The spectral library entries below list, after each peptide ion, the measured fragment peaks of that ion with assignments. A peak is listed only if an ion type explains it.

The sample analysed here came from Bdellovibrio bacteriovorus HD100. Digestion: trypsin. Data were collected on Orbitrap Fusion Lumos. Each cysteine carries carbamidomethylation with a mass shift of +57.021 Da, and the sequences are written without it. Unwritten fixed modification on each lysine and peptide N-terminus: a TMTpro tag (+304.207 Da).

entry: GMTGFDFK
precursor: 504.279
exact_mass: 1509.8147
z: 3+
mz: [120.080, 177.102, 205.097, 235.107, 263.102, 299.697, 305.214, 320.123, 362.236, 421.171, 451.320, 465.281, 493.276, 566.327, 576.313, 594.323, 598.388, 623.351, 633.335, 651.345, 695.405, 713.415, 770.418, 798.413, 860.481, 913.439]
h: [1000, 89, 64, 191, 80, 61, 91, 39, 244, 27, 977, 82, 288, 43, 48, 273, 380, 39, 102, 731, 65, 244, 65, 63, 12, 198]
assignment: ["imm F", "int GF-CO", "int GF", "int FD-CO", "int FD", "y2++", "whole tag", "int GFD", "b1+", "int TGFD", "y1+", "a2+", "b2+", "a3+", "b3-H2O+", "b3+", "y2+", "a4+", "b4-H2O+", "b4+", "y3-H2O+", "y3+", "a5+", "b5+", "y4+", "b6+"]
Certainty: firm